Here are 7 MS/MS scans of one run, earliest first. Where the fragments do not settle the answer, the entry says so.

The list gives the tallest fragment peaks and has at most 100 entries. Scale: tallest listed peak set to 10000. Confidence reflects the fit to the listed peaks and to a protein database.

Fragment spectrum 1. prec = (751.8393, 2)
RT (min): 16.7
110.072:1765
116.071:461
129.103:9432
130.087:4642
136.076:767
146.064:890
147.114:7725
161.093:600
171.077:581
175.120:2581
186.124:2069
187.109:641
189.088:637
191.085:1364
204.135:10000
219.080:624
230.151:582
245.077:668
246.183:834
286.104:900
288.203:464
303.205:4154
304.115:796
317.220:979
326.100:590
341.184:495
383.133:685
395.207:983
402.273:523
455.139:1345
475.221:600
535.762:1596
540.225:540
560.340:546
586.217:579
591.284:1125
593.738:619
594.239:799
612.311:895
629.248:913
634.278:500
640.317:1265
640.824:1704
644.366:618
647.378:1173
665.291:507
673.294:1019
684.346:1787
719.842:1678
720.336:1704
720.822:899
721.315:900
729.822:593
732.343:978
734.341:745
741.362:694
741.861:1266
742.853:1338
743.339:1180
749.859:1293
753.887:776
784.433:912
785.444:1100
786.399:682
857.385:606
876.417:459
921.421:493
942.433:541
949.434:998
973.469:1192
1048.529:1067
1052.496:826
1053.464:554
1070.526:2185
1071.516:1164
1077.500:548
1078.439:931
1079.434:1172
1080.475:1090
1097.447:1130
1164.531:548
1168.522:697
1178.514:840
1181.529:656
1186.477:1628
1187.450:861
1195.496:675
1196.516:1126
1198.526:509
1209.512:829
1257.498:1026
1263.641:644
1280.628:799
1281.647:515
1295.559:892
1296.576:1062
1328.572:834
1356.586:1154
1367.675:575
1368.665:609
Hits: {"STDEPPHVEGDAVK + a sodium ion in place of a proton (+21.982 Da) (site open)": "90%"}
Ions assigned: 110.07 -> H immonium; 129.10 -> y1-H2O; 130.09 -> y1-NH3; 147.11 -> y1; 161.09 -> a2; 171.08 -> b2-H2O; 189.09 -> b2; 246.18 -> y2; 286.10 -> b3-H2O; 304.12 -> b3; 317.22 -> y3; 535.76 -> y10++; 591.28 -> y11-H2O++; 593.74 -> b11++; 594.24 -> b11++ M+1; 629.25 -> b12++; 743.34 -> precursor-NH3++; 876.42 -> y8; 973.47 -> y9; 1052.50 -> y10-H2O; 1070.53 -> y10; 1186.48 -> b11; 1257.50 -> b12; 1296.58 -> y12-H2O; 1328.57 -> a13; 1356.59 -> b13

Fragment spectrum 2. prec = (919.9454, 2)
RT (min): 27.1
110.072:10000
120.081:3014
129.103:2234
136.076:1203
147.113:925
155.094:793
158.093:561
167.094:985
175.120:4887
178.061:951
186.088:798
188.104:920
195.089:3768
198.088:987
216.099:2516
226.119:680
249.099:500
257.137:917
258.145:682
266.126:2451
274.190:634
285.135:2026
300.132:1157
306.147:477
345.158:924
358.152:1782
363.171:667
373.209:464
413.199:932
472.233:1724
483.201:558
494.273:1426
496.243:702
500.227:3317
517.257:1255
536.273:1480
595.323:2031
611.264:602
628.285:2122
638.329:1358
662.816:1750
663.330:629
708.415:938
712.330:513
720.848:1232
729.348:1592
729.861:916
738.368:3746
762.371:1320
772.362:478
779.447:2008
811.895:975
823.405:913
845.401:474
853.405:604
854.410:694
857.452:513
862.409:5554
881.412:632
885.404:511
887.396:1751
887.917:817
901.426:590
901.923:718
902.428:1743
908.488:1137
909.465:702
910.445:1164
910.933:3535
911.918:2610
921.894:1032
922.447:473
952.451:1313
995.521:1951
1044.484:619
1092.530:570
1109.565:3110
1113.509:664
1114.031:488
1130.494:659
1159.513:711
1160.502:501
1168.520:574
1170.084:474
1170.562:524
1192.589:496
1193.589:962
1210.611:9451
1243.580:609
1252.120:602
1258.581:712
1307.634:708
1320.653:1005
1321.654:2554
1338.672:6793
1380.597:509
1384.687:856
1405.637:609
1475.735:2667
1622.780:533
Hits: {"NTFHQTNSEAITGYVR via the M+1 peak": "99%"}
Bond coverage: 13 of 15
Ions assigned: 110.07 -> H immonium; 120.08 -> F immonium; 136.08 -> Y immonium; 158.09 -> y1-NH3; 175.12 -> y1; 188.10 -> a2; 198.09 -> b2-H2O; 216.10 -> b2; 266.13 -> int HQ; 274.19 -> y2; 285.14 -> int FH; 345.16 -> b3-H2O; 363.17 -> b3; 472.23 -> a4; 483.20 -> b4-NH3; 494.27 -> y4; 500.23 -> b4; 595.32 -> y5; 611.26 -> b5-NH3; 628.29 -> b5; 708.42 -> y6; 729.86 -> y13-NH3++; 738.37 -> y13++; 779.45 -> y7; 811.90 -> y14++; 908.49 -> y8; 910.45 -> precursor-H2O++; 910.93 -> precursor-NH3++; 995.52 -> y9; 1092.53 -> y10-NH3; 1109.57 -> y10; 1130.49 -> b10; 1192.59 -> y11-H2O; 1193.59 -> y11-NH3; 1210.61 -> y11; 1243.58 -> b11; 1320.65 -> y12-H2O; 1321.65 -> y12-NH3; 1338.67 -> y12; 1475.74 -> y13; 1622.78 -> y14

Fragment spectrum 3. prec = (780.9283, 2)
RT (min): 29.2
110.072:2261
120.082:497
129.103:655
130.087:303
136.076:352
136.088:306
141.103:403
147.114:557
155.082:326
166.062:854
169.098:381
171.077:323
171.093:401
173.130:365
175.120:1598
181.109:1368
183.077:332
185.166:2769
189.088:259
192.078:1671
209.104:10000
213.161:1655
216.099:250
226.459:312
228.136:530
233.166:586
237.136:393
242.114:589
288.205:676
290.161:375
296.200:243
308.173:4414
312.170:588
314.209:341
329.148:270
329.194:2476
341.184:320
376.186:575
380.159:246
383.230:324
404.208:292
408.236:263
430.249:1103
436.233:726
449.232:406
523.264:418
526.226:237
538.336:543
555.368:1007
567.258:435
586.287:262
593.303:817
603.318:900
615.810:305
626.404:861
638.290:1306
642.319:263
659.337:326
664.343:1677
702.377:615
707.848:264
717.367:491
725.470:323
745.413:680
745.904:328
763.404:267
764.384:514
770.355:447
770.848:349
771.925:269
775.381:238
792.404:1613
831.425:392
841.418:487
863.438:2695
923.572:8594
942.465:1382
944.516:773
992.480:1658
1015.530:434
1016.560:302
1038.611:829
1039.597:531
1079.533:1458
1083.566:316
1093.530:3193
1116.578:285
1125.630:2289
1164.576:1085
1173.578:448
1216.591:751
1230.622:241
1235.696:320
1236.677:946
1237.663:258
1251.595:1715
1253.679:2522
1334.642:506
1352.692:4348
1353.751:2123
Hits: {"AHVQSDPTVAPGILR": "75%"}
Ions assigned: 110.07 -> H immonium; 141.10 -> int AP-CO; 155.08 -> int PG; 169.10 -> int AP; 175.12 -> y1; 181.11 -> a2; 209.10 -> b2; 216.10 -> int QS; 228.14 -> int VQ; 237.14 -> int HV; 288.21 -> y2; 290.16 -> b3-H2O; 308.17 -> b3; 408.24 -> a4; 436.23 -> b4; 523.26 -> b5; 538.34 -> y5-NH3; 555.37 -> y5; 626.40 -> y6; 638.29 -> b6; 725.47 -> y7; 745.41 -> y14++; 771.93 -> precursor-H2O++; 923.57 -> y9; 1125.63 -> y11

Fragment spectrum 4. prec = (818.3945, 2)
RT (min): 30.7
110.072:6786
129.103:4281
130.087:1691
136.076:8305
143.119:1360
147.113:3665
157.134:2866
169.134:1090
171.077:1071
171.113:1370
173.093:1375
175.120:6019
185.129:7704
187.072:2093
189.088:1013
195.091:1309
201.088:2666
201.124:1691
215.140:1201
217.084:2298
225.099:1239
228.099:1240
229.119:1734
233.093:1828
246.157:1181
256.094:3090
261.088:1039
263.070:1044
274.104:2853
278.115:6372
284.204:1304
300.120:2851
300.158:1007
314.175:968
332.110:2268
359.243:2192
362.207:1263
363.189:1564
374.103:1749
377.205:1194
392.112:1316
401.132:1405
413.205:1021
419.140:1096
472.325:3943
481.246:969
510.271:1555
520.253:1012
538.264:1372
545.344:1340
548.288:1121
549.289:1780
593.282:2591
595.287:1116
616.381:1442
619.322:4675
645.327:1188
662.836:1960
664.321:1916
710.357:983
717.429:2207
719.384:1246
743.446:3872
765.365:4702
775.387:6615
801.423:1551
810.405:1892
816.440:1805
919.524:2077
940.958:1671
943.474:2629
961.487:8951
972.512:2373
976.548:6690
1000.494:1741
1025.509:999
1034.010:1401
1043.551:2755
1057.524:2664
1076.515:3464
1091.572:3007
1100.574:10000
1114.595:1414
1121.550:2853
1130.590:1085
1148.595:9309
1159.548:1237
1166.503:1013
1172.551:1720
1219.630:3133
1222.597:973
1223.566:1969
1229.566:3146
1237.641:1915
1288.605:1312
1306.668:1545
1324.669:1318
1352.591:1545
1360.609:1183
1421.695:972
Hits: {"ISVEMDPVTGSE(me)TEK": "35%"}
Ions assigned: 129.10 -> y1-H2O; 130.09 -> y1-NH3; 147.11 -> y1; 201.12 -> b2; 377.21 -> y3; 481.25 -> y9++; 664.32 -> y6; 765.37 -> y7; 943.47 -> y9-H2O; 961.49 -> y9; 1076.52 -> y10

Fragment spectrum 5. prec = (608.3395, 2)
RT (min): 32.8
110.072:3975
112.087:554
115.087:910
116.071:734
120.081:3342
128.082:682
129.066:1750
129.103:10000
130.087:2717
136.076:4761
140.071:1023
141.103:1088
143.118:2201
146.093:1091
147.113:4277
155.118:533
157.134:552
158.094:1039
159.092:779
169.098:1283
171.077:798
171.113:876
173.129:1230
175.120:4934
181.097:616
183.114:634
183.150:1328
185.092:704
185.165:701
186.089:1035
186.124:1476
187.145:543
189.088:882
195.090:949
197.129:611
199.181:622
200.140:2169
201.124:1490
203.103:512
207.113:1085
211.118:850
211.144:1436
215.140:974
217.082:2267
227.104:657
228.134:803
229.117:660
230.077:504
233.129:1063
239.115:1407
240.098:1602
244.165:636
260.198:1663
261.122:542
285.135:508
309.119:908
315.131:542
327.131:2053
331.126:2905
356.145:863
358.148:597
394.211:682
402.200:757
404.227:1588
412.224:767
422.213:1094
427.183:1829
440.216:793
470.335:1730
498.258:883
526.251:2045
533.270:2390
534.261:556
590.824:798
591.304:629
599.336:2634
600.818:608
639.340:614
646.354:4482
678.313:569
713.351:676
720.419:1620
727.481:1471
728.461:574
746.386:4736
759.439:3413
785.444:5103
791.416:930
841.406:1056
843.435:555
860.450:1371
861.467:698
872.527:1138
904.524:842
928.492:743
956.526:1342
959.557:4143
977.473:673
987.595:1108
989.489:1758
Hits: {"QQSLLLESAAR": "99%"}
Bond coverage: 7 of 10 | Cleavage: one end was not made by the enzyme
Ions assigned: 112.09 -> R-NH3 immonium; 158.09 -> y1-NH3; 175.12 -> y1; 239.12 -> b2-H2O; 240.10 -> b2-NH3; 327.13 -> b3-NH3; 404.23 -> y4; 440.22 -> b4-NH3; 533.27 -> y5; 599.34 -> precursor-H2O++; 646.35 -> y6; 759.44 -> y7; 872.53 -> y8; 959.56 -> y9

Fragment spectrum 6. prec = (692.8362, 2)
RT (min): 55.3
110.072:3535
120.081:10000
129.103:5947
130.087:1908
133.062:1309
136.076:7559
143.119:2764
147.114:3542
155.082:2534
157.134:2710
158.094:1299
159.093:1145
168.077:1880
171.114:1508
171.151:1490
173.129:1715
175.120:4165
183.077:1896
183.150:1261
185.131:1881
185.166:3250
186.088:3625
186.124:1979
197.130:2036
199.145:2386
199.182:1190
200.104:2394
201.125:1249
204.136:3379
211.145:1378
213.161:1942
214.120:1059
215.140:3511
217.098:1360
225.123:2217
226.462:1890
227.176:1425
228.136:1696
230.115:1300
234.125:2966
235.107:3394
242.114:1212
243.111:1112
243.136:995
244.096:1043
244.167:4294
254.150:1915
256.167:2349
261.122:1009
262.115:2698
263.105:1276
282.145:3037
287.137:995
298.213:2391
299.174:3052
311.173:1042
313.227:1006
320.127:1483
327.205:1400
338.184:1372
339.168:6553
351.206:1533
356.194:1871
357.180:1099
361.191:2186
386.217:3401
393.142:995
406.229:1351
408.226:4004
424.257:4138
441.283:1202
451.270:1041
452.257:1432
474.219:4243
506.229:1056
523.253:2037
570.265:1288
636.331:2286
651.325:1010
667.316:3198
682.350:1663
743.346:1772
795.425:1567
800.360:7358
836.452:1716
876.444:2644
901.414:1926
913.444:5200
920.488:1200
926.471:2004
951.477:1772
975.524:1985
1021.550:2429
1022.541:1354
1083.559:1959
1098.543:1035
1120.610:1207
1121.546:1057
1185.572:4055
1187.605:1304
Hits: {"AQSFDTVGWFAR": "85%"}
Bond coverage: 6 of 11 | Cleavage: one end was not made by the enzyme
Ions assigned: 120.08 -> F immonium; 158.09 -> y1-NH3; 159.09 -> W immonium; 175.12 -> y1; 183.08 -> b2-NH3; 200.10 -> b2; 287.14 -> b3; 636.33 -> y5; 836.45 -> y7; 951.48 -> y8; 1098.54 -> y9; 1185.57 -> y10

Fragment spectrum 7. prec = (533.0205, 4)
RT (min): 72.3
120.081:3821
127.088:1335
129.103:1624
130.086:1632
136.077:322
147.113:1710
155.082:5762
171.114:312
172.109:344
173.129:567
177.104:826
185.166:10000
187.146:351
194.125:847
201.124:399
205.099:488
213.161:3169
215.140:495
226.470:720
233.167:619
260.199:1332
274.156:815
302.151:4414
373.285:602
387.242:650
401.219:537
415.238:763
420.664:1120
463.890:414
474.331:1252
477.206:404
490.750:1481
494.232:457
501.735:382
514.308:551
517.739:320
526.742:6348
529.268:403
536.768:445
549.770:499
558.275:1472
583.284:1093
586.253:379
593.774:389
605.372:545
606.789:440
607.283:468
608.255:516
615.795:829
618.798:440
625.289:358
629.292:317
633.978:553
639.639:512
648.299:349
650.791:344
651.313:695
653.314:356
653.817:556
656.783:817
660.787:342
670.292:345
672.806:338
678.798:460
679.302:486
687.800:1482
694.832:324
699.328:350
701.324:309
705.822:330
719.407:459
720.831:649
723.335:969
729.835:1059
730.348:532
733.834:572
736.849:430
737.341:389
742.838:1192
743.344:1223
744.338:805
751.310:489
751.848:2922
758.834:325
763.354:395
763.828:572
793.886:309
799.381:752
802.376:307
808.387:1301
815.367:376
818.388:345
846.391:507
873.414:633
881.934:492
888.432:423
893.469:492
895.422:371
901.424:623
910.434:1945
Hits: no reliable match

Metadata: Protease for the digest: trypsin. The fragments were produced by HCD.